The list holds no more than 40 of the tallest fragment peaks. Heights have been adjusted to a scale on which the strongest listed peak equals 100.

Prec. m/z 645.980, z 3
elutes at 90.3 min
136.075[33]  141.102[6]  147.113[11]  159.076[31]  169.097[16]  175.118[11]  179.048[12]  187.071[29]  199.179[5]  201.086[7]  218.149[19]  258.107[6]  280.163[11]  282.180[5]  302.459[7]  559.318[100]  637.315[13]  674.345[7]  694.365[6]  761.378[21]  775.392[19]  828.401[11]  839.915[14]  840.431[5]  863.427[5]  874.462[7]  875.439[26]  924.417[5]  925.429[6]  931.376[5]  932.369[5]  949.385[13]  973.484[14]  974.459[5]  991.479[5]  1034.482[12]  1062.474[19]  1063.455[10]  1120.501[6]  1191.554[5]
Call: no peptide assigned

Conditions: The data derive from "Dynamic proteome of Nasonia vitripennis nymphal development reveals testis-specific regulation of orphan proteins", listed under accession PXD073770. Source organism: Nasonia vitripennis. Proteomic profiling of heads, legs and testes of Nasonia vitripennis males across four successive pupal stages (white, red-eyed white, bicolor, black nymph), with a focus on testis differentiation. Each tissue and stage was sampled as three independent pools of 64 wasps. Proteins were cut into peptides with trypsin. Measured on Q Exactive HF.